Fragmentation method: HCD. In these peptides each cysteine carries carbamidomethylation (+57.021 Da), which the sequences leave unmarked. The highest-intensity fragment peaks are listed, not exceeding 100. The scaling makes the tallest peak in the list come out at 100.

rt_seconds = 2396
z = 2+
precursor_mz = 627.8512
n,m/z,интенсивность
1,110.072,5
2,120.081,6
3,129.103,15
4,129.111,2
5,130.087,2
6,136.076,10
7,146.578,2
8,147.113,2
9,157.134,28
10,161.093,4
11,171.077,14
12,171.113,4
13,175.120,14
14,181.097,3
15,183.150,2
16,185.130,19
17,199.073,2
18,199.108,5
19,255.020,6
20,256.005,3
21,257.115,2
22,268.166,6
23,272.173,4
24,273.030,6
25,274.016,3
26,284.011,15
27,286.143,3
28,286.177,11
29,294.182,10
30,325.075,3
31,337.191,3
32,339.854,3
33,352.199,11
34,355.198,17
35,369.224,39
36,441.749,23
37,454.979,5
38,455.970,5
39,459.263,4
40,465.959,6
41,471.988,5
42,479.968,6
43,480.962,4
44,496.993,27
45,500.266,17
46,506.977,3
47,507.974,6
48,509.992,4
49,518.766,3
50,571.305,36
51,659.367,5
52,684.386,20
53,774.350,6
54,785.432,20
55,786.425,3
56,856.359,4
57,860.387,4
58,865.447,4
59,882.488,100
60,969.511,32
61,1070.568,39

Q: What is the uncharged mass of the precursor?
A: The calculation (m/z − 1.00728) × 2 returns 1253.688 Da.

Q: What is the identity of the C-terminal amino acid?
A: The residue is arginine (R).

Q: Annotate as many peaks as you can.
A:
* 882.488 = y8
* 369.224 = y3
* 1070.568 = y10
* 571.305 = b6
* 969.511 = y9
* 157.134 = a2
* 441.749 = y8^2
* 785.432 = y7
* 684.386 = b7
* 185.130 = b2
* 355.198 = b4-H2O
* 500.266 = y4
* 175.120 = y1
* 286.177 = b3
* 352.199 = y3-NH3
* 268.166 = b3-H2O
* 199.108 = internal-PT
* 171.113 = internal-PT-CO
* 865.447 = y8-NH3
* 272.173 = y2
* 181.097 = internal-PT-H2O

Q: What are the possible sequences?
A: ALTSPTLAMPPR (near certain)

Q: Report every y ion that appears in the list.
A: y1, y2, y3, y4, y7, y8, y9 and y10.

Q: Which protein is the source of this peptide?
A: NHS-like protein 2 (NHSL2, Q5HYW2), residues 896 to 907.